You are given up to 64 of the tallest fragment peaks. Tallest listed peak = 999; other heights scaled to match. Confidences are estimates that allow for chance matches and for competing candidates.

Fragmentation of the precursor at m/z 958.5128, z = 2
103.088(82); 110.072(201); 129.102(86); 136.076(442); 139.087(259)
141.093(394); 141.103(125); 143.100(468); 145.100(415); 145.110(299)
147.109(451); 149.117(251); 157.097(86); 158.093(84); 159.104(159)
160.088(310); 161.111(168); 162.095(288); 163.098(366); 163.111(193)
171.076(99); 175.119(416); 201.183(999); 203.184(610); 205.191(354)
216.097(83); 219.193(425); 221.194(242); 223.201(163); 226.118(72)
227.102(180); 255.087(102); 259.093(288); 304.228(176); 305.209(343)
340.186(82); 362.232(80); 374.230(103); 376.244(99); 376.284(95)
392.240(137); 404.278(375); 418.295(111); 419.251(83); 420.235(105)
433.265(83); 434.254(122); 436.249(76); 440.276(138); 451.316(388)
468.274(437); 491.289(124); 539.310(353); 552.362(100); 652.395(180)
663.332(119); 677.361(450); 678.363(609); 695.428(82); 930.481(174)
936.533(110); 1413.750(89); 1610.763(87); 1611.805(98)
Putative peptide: (itraq8)-YALYDASFETK(itraq8) [90%]
Monoisotopic mass: 1915.0189 Da | Precursor mass error: -4.1 ppm | Share of listed intensity explained: 17% | Backbone bonds with an ion: 6 of 10 | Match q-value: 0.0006 | Protein match: Destrin (DSTN, P60981) | Position in protein: 82-92
Identified fragments:
imm Y: 136.076
cleaved tag: 305.209
a1: 440.276
y1: 451.316
b1: 468.274
b2: 539.310
y2: 552.362
b3: 652.395
b5: 930.481

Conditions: Organism: Homo sapiens. Recorded for this sample: material: uterosacral ligament connective tissue. Peptides were produced with trypsin as the protease. What were the spectra measured on? Q Exactive.